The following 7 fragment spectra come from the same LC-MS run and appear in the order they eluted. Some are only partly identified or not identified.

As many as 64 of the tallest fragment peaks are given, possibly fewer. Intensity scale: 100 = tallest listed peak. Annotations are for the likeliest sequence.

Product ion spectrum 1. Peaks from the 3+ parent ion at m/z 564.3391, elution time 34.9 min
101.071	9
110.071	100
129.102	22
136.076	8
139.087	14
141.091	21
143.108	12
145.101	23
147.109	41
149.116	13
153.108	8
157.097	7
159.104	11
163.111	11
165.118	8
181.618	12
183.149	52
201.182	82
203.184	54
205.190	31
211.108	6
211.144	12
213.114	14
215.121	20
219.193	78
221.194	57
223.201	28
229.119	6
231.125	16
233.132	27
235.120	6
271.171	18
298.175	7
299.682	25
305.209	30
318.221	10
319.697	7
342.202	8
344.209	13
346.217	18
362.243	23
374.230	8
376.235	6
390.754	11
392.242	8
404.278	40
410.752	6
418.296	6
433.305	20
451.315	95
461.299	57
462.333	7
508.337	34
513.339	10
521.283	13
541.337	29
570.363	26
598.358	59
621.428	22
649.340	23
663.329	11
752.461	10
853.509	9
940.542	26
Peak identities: 451.32 -> y1 +K[iTRAQ8plex]; 752.46 -> y3 +M[Carbamidomethyl]I; 853.51 -> y4 +T; 940.54 -> y5 +S; 404.28 -> b1 +[iTRAQ8plex]-V; 541.34 -> b2 +H; 271.17 -> b2^2+; 319.70 -> b3^2+ +P; 376.24 -> b4^2+ +I; 433.31 -> y1-18; 410.75 -> b5-18^2+; 513.34 -> a2; 298.18 -> PIS internal; 110.07 -> Imm-H; 305.21 -> tag ion
What it could be:
* [iTRAQ8plex]-VHPISTM[Carbamidomethyl]IK[iTRAQ8plex] (confidence 0.60)
* anything else (confidence 0.40)
Measured neutral mass: 1689.995 Da

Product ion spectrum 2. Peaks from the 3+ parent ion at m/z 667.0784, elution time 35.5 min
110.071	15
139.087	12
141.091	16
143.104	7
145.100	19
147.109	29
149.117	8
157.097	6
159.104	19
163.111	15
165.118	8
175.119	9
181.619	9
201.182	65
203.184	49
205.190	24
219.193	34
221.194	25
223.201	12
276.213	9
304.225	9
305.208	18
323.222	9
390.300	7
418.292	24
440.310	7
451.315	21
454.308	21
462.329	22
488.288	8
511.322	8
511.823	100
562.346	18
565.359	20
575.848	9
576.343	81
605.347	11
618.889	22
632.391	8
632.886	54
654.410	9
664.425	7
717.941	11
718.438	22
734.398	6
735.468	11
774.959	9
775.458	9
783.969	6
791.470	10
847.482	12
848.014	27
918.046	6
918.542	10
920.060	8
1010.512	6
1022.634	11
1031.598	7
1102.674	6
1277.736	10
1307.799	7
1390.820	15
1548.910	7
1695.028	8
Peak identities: 451.32 -> y1 +K[iTRAQ8plex]; 565.36 -> y2 +N; 664.43 -> y3 +V; 735.47 -> y4 +A; 791.47 -> y8^2+; 418.29 -> b1 +[iTRAQ8plex]-L; 1022.63 -> b3 +K[iTRAQ8plex]D[Carbamidomethyl]; 511.82 -> b3^2+; 576.34 -> b4^2+ +E; 632.89 -> b5^2+ +L; 717.94 -> b7^2+ +AV; 1548.91 -> b8 +N; 774.96 -> b8^2+; 718.44 -> y4-17; 390.30 -> a1; 734.40 -> K[iTRAQ8plex]D[Carbamidomethyl]E internal; 847.48 -> K[iTRAQ8plex]D[Carbamidomethyl]EL internal; 775.46 -> b8^2+ iso1
What it could be:
* [iTRAQ8plex]-LK[iTRAQ8plex]D[Carbamidomethyl]ELAVNK[iTRAQ8plex] (confidence 0.90)
Mods: an iTRAQ 8-plex tag on the N-terminus, an iTRAQ 8-plex tag on K2, carbamidomethylation on D3 and an iTRAQ 8-plex tag on K9 | Precursor mass error: -5.4 ppm | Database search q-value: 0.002 | Protein match: B-cell receptor-associated protein (BCAP31, A0A452EDE0) | Measured neutral mass: 1998.213 Da

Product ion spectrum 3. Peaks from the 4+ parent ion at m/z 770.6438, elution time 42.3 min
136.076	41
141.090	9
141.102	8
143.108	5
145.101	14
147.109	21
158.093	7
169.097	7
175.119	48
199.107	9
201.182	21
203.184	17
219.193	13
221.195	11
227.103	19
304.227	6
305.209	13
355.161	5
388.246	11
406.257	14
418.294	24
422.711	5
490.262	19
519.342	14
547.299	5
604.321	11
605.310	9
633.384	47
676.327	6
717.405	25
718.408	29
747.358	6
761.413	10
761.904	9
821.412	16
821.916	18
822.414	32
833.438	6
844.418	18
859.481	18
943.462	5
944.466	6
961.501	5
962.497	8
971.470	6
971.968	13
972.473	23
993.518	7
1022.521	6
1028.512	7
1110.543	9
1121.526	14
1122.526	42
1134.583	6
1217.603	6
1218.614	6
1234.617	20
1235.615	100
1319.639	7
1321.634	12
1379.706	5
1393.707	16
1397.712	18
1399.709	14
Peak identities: 175.12 -> y1 +R; 490.26 -> y4 +LSD; 676.33 -> y6 +AD; 747.36 -> y7 +A; 844.42 -> y8 +P; 422.71 -> y8^2+; 821.41 -> y15^2+; 971.47 -> y18^2+ +GQD; 406.26 -> b1 +[iTRAQ8plex]-T; 519.34 -> b2 +L; 633.38 -> b3 +N; 859.48 -> b5 +PE; 158.09 -> y1-17; 355.16 -> PAAD internal; 136.08 -> Imm-Y; 821.92 -> y15^2+ iso1; 822.41 -> y15^2+ iso2; 971.97 -> y18^2+ iso1; 972.47 -> y18^2+ iso2
What it could be:
* [iTRAQ8plex]-TLNPEYLGQDGVQREEVPAADLSDR at M+3 (confidence 0.90)
Mods: an iTRAQ 8-plex tag on the N-terminus | Measured neutral mass: 3078.546 Da (M+3 peak)

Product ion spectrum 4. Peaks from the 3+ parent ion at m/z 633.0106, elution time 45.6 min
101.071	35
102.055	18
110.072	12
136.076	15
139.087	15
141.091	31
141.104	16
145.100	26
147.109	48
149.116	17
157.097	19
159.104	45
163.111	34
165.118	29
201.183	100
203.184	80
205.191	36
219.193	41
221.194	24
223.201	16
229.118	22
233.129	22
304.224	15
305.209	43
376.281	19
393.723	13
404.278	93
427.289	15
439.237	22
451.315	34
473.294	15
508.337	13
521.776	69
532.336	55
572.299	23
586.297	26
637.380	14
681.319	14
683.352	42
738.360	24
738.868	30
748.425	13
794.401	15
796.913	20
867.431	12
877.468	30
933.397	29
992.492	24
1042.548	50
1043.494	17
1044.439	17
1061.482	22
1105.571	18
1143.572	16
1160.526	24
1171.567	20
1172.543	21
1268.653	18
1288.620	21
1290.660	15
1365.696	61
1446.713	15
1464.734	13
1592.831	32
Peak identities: -
What it could be: no confident match
Measured neutral mass: 1896.010 Da

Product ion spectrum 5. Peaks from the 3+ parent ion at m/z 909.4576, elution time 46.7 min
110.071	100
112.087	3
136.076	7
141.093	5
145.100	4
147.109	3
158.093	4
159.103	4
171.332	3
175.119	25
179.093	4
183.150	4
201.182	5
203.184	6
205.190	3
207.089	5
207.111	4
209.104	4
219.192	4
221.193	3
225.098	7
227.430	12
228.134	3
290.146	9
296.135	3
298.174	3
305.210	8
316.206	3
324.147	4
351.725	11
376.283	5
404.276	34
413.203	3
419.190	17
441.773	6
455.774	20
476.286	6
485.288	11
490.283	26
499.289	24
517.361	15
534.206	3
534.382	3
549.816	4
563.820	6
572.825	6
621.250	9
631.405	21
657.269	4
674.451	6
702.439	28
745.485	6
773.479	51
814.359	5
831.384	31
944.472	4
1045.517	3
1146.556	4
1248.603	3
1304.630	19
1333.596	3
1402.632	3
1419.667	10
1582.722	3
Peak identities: 175.12 -> y1 +R; 290.15 -> y2 +D; 419.19 -> y3 +E; 534.21 -> y4 +D; 621.25 -> y5 +S; 831.38 -> y7 +PI; 944.47 -> y8 +L; 1045.52 -> y9 +T; 1146.56 -> y10 +T; 1304.63 -> y12 +GT; 1419.67 -> y13 +N[Deamidated]; 1582.72 -> y14 +Y; 404.28 -> b1 +[iTRAQ8plex]-V; 517.36 -> b2 +I; 631.41 -> b3 +N; 702.44 -> b4 +A; 773.48 -> b5 +A; 455.77 -> b6^2+ +H; 499.29 -> b7^2+ +S; 572.83 -> b8^2+ +F; 158.09 -> y1-17; 814.36 -> y7-17; 1402.63 -> y13-17; 490.28 -> b7-18^2+; 563.82 -> b8-18^2+; 376.28 -> a1; 674.45 -> a4; 745.49 -> a5; 207.09 -> HS-18 internal; 209.10 -> AH internal; 225.10 -> HS internal; 228.13 -> IN internal; 296.14 -> AHS internal; 298.17 -> PIS internal; 413.20 -> PISD internal; 657.27 -> PISDED internal; 110.07 -> Imm-H; 112.09 -> Imm-R-17; 136.08 -> Imm-Y; 305.21 -> tag ion
What it could be:
* [iTRAQ8plex]-VINAAHSFYN[Deamidated]GTTTLPISDEDR (confidence 0.90)
Mods: an iTRAQ 8-plex tag on the N-terminus and deamidation on N10 | Precursor mass error: +0.3 ppm | Measured neutral mass: 2725.351 Da

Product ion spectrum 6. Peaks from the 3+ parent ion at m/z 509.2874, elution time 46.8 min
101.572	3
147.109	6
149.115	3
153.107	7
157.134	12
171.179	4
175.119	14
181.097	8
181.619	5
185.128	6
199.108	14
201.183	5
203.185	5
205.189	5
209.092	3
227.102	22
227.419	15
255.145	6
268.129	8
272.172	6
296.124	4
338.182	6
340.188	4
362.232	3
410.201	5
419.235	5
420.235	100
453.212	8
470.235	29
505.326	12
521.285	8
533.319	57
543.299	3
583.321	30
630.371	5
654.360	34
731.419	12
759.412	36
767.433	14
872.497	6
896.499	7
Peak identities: 175.12 -> y1 +R; 272.17 -> y2 +P; 470.24 -> y4 +DT[Dehydrated]; 583.32 -> y5 +L; 654.36 -> y6 +A; 767.43 -> y7 +L; 896.50 -> y8 +E; 420.24 -> b1 +[iTRAQ8plex]-D; 533.32 -> b2 +L; 630.37 -> b3 +P; 759.41 -> b4 +E; 872.50 -> b5 +L; 255.15 -> y2-17; 338.18 -> y3-17; 453.21 -> y4-17; 505.33 -> a2; 731.42 -> a4; 157.13 -> LA-28 internal; 181.10 -> T[Dehydrated]P internal; 185.13 -> LA internal; 199.11 -> PE-28 internal; 209.09 -> PE-18 internal; 227.10 -> PE internal; 296.12 -> DT[Dehydrated]P internal; 340.19 -> LPE internal
What it could be:
* [iTRAQ8plex]-DLPELALDT[Dehydrated]PR (confidence 0.85)
* [iTRAQ8plex]-DLPELALD[Dehydrated]TPR (confidence 0.05)
Mods: an iTRAQ 8-plex tag on the N-terminus and dehydration on T9 | Precursor mass error: -3.3 ppm | Measured neutral mass: 1524.840 Da

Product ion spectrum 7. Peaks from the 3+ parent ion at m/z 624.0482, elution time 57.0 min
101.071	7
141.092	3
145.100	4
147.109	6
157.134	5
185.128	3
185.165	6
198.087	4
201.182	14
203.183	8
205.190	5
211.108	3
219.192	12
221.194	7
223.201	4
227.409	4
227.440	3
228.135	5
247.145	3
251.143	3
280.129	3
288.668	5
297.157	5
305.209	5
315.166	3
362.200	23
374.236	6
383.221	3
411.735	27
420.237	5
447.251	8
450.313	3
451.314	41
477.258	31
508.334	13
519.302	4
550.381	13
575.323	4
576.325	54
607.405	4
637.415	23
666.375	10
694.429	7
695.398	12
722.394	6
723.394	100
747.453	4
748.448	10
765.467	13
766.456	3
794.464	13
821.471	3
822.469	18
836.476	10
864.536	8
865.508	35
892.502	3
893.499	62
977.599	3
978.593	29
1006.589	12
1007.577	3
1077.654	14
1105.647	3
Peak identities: 451.31 -> y1 +K[iTRAQ8plex]; 550.38 -> y2 +V; 637.42 -> y3 +S; 765.47 -> y4 +Q; 864.54 -> y5 +V; 477.26 -> b1 +[iTRAQ8plex]-D[Carbamidomethyl]; 576.33 -> b2 +V; 723.39 -> b3 +F; 822.47 -> b4 +V; 893.50 -> b5 +A; 1006.59 -> b6 +I; 1105.65 -> b7 +V; 747.45 -> y4-18; 748.45 -> y4-17; 374.24 -> y4-18^2+; 695.40 -> a3; 794.46 -> a4; 865.51 -> a5; 1077.65 -> a7; 157.13 -> AI-28 internal; 185.13 -> AI internal; 247.15 -> VF internal; 315.17 -> VQS internal; 101.07 -> Imm-Q; 305.21 -> tag ion
What it could be:
* [iTRAQ8plex]-D[Carbamidomethyl]VFVAIVQSVK[iTRAQ8plex] (confidence 0.75)
* anything else (confidence 0.25)
Measured neutral mass: 1869.123 Da

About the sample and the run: In terms of species, the sample is from Capra hircus. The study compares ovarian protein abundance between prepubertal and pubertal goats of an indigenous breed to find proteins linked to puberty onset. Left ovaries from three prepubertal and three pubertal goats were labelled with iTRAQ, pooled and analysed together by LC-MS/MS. The sample: strain: Anhui white goat; material: ovary; itraq mix: prepubertal and pubertal ovaries. Protease used: trypsin. Note that the instrument was Q Exactive HF.